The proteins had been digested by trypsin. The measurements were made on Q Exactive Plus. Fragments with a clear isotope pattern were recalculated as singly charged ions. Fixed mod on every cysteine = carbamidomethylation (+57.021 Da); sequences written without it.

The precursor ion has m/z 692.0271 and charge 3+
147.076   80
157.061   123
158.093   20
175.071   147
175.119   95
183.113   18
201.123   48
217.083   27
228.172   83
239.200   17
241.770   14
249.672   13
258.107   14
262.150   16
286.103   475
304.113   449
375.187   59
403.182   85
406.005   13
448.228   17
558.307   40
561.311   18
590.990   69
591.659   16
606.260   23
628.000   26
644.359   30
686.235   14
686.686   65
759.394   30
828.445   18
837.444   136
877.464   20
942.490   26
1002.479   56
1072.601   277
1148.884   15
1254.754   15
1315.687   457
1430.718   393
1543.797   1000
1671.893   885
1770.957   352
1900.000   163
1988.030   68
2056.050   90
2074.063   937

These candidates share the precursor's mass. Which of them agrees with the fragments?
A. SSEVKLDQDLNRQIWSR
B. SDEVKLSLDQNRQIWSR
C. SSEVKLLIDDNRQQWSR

A fits best. Matched b and y ions stand at 17 for A, 6 for B and 12 for C.

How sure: very high, 99%
Annotated peaks:
147.076: a2
157.061: b2-H2O
158.093: y1-NH3
175.071: b2
175.119: y1
217.083: int SE
228.172: int VK
262.150: y2
286.103: b3-H2O
304.113: b3
375.187: a4
403.182: b4
448.228: y3
561.311: y4
590.990: y14(3+)
644.359: b6
759.394: b7
828.445: y6-NH3
877.464: y14-NH3(2+)
942.490: y7-NH3
1002.479: b9
1072.601: y8
1315.687: y10
1430.718: y11
1543.797: y12
1671.893: y13
1770.957: y14
1900.000: y15
2074.063: p